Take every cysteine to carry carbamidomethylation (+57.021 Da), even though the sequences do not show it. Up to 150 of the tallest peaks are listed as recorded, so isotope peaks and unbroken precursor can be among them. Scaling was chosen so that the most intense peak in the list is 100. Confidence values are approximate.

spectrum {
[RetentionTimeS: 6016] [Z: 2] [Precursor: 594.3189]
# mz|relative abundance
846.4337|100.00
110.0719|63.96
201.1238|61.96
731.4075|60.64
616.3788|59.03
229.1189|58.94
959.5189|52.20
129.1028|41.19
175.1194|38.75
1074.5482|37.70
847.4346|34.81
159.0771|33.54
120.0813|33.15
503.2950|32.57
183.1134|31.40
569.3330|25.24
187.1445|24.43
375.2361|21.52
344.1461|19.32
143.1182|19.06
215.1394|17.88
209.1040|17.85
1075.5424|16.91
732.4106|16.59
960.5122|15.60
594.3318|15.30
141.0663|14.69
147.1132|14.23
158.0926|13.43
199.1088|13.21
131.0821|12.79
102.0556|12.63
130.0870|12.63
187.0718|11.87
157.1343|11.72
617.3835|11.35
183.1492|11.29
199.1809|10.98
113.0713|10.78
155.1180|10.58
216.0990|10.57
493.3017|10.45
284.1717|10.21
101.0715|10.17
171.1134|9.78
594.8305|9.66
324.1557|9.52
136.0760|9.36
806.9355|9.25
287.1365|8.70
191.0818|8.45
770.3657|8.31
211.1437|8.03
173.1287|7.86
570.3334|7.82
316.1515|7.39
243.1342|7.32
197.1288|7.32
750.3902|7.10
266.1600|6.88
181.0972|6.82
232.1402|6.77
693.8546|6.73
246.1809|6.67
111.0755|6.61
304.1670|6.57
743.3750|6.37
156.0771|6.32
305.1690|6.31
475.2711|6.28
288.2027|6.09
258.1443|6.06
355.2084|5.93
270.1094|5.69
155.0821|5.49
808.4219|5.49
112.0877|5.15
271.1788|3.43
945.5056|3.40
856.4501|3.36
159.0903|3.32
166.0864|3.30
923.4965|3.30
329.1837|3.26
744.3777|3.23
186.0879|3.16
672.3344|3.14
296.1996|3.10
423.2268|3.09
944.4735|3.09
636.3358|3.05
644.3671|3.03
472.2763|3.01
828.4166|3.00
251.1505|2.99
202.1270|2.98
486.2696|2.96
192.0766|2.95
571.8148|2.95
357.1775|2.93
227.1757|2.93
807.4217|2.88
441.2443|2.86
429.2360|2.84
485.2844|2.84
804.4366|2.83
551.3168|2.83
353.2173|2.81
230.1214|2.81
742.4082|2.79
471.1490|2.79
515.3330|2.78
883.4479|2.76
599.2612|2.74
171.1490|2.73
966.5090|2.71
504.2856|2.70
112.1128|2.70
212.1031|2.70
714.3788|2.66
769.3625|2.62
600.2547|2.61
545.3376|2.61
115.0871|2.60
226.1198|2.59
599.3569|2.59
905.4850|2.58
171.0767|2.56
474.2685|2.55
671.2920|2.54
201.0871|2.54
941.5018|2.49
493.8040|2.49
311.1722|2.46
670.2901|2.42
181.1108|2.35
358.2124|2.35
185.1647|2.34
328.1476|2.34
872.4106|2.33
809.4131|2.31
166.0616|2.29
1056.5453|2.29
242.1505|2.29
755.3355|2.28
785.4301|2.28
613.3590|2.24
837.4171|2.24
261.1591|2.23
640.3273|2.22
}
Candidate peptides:
  LDIDDLQSIR - 0.99
Formula: C50H86N14O19
Mass error: +3.3 ppm
Bonds covered: 9 of 9
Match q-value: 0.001
Termini: one end was not made by the enzyme
Residues whose order the peaks leave open: none
Annotation:
175.1194 y1+ +R
288.2027 y2+ +I
375.2361 y3+ +S
503.2950 y4+ +Q
616.3788 y5+ +L
731.4075 y6+ +D
846.4337 y7+ +D
959.5189 y8+ +I
1074.5482 y9+ +D
229.1189 b2+ +LD
158.0926 y1-NH3+
271.1788 y2-NH3+
358.2124 y3-NH3+
485.2844 y4-H2O+
486.2696 y4-NH3+
599.3569 y5-NH3+
714.3788 y6-NH3+
828.4166 y7-H2O+
941.5018 y8-H2O+
201.1238 a2+
216.0990 int. QS
242.1505 int. LQ
311.1722 int. LQS-H2O
329.1837 int. LQS
344.1461 int. DID
357.1775 int. DLQ
101.0715 immonium Q
112.0877 immonium R-NH3
202.1270 a2+ M+1
230.1214 b2+ M+1
617.3835 y5+ M+1
732.4106 y6+ M+1
847.4346 y7+ M+1
1075.5424 y9+ M+1

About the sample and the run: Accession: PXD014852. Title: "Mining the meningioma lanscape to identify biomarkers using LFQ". The sample derives from Homo sapiens. Recorded for this sample: material: brain tumor tissue; clinical group: meningioma. Proteins were subjected to digestion with trypsin. Measured on Q Exactive (HCD).